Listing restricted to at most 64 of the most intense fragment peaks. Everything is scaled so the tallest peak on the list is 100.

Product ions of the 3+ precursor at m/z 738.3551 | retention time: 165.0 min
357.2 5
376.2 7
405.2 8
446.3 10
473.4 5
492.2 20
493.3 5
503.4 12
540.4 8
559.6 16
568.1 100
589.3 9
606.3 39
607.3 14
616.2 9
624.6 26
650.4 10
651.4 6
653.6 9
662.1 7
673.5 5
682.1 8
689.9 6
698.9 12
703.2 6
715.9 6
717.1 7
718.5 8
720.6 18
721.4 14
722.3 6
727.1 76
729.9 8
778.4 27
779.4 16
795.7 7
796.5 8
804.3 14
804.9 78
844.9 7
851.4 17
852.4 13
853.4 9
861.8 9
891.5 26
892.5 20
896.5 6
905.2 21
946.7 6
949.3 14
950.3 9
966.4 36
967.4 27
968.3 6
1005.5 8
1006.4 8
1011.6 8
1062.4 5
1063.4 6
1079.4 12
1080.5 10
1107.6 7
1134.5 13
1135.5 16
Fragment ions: 405.2 = y3 +TER, 492.2 = y4 +S, 606.3 = y5 +N, 851.4 = y7 +NM, 966.4 = y8 +D, 1079.4 = y9 +L, 540.4 = y9++, 718.5 = y12++ +LNE, 650.4 = b3 +(+229.16)-WSF, 778.4 = b4 +Q, 891.5 = b5 +L, 1005.5 = b6 +N, 1134.5 = b7 +E, 568.1 = b7++, 624.6 = b8++ +L, 682.1 = b9++ +D, 861.8 = b12++ +NMN, 905.2 = b13++ +S, 949.3 = y8-NH3, 729.9 = b10-H2O++, 503.4 = b2 or b6++, 493.3 = y4 M+1, 607.3 = y5 M+1, 779.4 = b4 M+1, 950.3 = y8-NH3 M+1, 967.4 = y8 M+1, 1080.5 = y9 M+1
Peptide call: (+229.16)-WSFQLNELDNMNSTER
Reliability: 99%
Runners-up: none
Chemical formula: C92[13C]4H146N25[15N]O32S
Theoretical neutral mass: 2212.0422 Da
Share of listed intensity explained: 52%
Bond coverage: 10 of 15
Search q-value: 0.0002
Source protein: AT-rich interactive domain-containing protein 4A (ARID4A, P29374)
Organism: Homo sapiens
Neutral mass: 2212.043 Da
Order not fixed by the main ion series: W1-F3, N10-M11, T14-R16

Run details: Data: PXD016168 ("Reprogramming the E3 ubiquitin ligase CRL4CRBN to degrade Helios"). Sample from Homo sapiens. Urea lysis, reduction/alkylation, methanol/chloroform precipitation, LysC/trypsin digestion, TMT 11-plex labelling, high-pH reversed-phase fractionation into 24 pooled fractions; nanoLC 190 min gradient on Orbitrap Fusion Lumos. Conditions of this sample: run type: fraction series; strain: Jurkat; material: cells; health: T-cell acute lymphoblastic leukemia cell line; time: 4 hours; tmt channels: vehicle (DMSO) x3, ALV1 1 µM, ALV2 1 µM; fraction: 1. Proteolysis was carried out with trypsin. Mass spectrometer Orbitrap Fusion Lumos, fragmentation CID. Fragment m/z values are accurate only to about 0.5.